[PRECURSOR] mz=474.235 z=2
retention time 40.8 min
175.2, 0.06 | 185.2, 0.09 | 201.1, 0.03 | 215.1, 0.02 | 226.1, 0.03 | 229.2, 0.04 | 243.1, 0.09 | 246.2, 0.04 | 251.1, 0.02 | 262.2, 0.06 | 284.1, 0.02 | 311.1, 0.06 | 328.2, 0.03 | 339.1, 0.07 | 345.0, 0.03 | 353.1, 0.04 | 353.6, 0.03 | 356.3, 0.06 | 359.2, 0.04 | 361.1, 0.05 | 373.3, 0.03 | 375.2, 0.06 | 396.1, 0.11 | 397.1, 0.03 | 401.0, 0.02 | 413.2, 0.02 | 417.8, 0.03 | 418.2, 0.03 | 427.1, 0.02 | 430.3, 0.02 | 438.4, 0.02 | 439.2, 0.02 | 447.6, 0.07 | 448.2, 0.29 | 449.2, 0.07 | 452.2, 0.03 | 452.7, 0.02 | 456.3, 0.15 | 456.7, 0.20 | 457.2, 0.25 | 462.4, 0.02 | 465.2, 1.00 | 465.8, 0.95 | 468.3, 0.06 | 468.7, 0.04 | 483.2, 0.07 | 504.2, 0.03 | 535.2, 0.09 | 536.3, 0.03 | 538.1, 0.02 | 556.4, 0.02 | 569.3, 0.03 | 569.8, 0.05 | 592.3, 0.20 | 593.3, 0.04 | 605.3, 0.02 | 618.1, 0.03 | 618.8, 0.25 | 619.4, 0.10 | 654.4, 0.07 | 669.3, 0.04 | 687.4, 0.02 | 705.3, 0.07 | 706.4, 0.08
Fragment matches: y1 +R at 175.2, y2 +W at 361.1, y3 +S at 448.2, y4 +S at 535.2, y5 +G at 592.3, y6 +L at 705.3, b2 +QN at 243.1, b3 +L at 356.3, b4 +G at 413.2, y6-H2O at 687.4, b2-NH3 at 226.1, b3-NH3 at 339.1, b4-NH3 at 396.1, b5-NH3 at 483.2, b6-H2O at 569.3, a2 at 215.1, a3 at 328.2, prec-H2O++ at 465.2, b4-NH3 M+1 at 397.1, y3 M+1 at 449.2, y4 M+1 at 536.3, y5 M+1 at 593.3
Rank 1: QNLGSSWR (0.99)
Mods: none | Formula: C40H62N14O13 | Calculated mass: 946.4621 Da | Matched intensity: 43% | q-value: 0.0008 | Neutral mass: 946.455 Da

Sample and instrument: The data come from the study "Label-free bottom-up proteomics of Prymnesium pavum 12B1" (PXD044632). The biological source of the sample is Prymnesium parvum. Bottom-up label-free proteomics of the haptophyte alga Prymnesium parvum strain 12B1, aimed at finding tryptic peptides that confirm expression of the putative giant PKZILLA polyketide synthase proteins. One cell pellet was digested and injected three times as technical replicates. Sample details: strain: 12B1; material: lyophilized cell pellet; extract: tryptic peptides (urea/SDS lysate). Proteins were proteolysed with trypsin. Instrument: Orbitrap Fusion, CID. MS2 resolution: low (0.5 m/z tolerance).